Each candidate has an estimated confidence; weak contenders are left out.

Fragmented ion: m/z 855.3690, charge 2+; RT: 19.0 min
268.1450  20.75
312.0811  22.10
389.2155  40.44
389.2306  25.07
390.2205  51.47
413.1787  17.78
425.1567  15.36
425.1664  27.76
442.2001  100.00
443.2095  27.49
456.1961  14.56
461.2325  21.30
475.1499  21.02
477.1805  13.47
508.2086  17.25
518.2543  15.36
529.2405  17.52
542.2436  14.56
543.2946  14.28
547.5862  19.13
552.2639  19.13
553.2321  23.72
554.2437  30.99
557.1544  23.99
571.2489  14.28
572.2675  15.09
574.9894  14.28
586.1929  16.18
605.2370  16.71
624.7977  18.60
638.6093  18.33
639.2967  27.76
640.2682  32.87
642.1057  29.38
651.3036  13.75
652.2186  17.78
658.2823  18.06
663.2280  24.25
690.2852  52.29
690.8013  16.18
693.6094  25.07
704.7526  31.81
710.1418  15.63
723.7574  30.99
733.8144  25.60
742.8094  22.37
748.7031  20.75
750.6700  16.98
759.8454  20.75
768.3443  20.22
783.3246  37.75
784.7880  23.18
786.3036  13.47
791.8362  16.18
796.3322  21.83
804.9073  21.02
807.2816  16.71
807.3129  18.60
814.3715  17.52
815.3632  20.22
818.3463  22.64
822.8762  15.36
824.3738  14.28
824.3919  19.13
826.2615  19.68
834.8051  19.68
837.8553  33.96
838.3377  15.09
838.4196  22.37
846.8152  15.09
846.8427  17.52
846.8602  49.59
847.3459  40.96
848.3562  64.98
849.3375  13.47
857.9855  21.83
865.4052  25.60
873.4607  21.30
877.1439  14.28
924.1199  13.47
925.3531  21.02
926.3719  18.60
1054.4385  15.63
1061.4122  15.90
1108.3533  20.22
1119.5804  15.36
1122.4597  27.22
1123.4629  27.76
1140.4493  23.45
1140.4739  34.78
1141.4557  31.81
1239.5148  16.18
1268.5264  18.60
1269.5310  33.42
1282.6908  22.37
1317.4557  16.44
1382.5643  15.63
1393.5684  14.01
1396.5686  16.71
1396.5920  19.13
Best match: GAGQQQSQEM[Oxidation]MEVDR (70%) or GAGQQQSQEMM[Oxidation]EVDR (30%)
Positional isomers that this scan does not fully resolve.
Source protein: Protein phosphatase 1 regulatory subunit 7 (PPP1R7, Q15435)
Precursor neutral mass: 1708.723 Da
Matched peaks for the first candidate:
| m/z | ion |
|---|---|
| 389.2155 | y3 |
| 442.2001 | b5 |
| 518.2543 | y4 |
| 553.2321 | b6-NH3 |
| 639.2967 | b7-H2O |
| 640.2682 | b7-NH3 |
| 690.2852 | y11-NH3++ |
| 796.3322 | y6 |
| 818.3463 | y14-NH3++ |
| 846.8427 | precursor-NH3++ |
| 1061.4122 | b10 |
| 1122.4597 | y9-H2O |
| 1123.4629 | y9-H2O isotope |
| 1140.4739 | y9 |
| 1268.5264 | y10 |
| 1396.5920 | y11 |

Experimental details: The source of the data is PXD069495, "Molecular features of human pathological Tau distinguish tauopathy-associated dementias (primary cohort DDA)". The sample originates from Homo sapiens. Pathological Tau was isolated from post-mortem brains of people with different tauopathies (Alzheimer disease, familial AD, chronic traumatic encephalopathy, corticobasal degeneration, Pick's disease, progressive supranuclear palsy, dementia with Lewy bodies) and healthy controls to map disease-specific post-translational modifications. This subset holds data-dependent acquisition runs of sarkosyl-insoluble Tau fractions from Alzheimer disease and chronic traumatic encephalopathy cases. The sample was digested using trypsin. MS used: timsTOF Pro.